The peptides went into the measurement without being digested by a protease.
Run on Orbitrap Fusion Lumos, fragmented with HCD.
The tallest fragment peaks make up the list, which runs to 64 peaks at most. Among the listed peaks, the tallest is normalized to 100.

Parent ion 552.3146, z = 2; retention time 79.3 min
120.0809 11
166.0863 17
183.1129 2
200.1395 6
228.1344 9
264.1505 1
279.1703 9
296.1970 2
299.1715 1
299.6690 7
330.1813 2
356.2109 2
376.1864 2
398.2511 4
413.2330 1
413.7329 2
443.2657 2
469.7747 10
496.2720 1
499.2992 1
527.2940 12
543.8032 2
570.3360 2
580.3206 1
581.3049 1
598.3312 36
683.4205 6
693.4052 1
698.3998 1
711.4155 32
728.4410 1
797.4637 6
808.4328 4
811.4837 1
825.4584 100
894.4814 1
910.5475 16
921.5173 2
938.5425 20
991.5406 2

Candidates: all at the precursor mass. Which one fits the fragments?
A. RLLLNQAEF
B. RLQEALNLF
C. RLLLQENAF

RLQEALNLF, option B.

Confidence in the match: very high, 99%
Fragment ions: 120.0809 = F immonium; 166.0863 = y1+; 200.1395 = LN-CO internal; 228.1344 = LN internal; 264.1505 = b4++; 279.1703 = y2+; 299.1715 = ALN internal; 299.6690 = b5++; 356.2109 = b6++; 376.1864 = y3-NH3+; 398.2511 = b3+; 413.2330 = b7++; 469.7747 = b8++; 499.2992 = a4+; 527.2940 = b4+; 543.8032 = precursor-NH3++; 570.3360 = a5+; 580.3206 = b5-H2O+; 581.3049 = b5-NH3+; 598.3312 = b5+; 683.4205 = a6+; 693.4052 = b6-H2O+; 711.4155 = b6+; 797.4637 = a7+; 808.4328 = b7-NH3+; 825.4584 = b7+; 910.5475 = a8+; 921.5173 = b8-NH3+; 938.5425 = b8+